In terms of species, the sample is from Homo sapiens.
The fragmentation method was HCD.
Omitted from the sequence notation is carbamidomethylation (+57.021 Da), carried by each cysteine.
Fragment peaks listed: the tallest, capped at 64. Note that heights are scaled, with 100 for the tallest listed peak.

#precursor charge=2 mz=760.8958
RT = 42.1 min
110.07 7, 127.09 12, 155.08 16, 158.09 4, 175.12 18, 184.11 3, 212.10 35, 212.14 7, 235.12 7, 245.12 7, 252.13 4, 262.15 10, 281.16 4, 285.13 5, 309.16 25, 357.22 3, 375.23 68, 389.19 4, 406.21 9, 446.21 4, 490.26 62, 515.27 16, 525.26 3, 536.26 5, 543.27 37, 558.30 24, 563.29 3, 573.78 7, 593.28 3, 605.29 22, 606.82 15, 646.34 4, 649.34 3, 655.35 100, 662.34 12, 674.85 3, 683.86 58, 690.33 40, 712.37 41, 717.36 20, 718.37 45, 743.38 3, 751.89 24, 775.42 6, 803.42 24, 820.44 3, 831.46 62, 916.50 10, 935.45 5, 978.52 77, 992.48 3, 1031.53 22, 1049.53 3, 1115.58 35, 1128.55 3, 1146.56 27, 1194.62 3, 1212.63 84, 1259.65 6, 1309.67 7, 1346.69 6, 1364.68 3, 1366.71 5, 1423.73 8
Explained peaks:
ion	m/z
y1 +R	175.12
y2 +S	262.15
y3 +I	375.23
y4 +D	490.26
y5 +D	605.29
y6 +L	718.37
y7 +I	831.46
y8 +F	978.52
y9 +H	1115.58
y9 2+	558.30
y10 +P	1212.63
y10 2+	606.82
y11 2+ +P	655.35
y12 +G	1366.71
y12 2+	683.86
y13 +G	1423.73
y13 2+	712.37
b2 +PG	155.08
b3 +G	212.10
b4 +P	309.16
b5 +P	406.21
b6 +H	543.27
b7 +F	690.33
b8 +I	803.42
b9 +L	916.50
b10 +D	1031.53
b11 +D	1146.56
b11 2+	573.78
b12 +I	1259.65
y1-NH3	158.09
y2-NH3	245.12
y3-H2O	357.22
y10-H2O	1194.62
y11-H2O 2+	646.34
y12-H2O 2+	674.85
b6-H2O	525.26
b11-H2O	1128.55
a2	127.09
a3	184.11
a4	281.16
a6	515.27
a7	662.34
a8	775.42
parent-H2O 2+	751.89
internal PH	235.12
internal GPP	252.13
internal HF	285.13
internal GPPH	389.19
immonium H	110.07
Suggested sequence: PGGPPHFILDDISR [99%]
PTMs: none
Chemical formula: C69H105N19O20
Monoisotopic mass: 1519.7783 Da
Mass error: -0.8 ppm
Explained intensity: 94%
Backbone bonds with an ion: 13 of 13
Source protein: Calpain-13 (CAPN13, Q6MZZ7)
Residues: 69-82
Taxon: Homo sapiens
Measured neutral mass: 1519.777 Da
Order taken from the database: none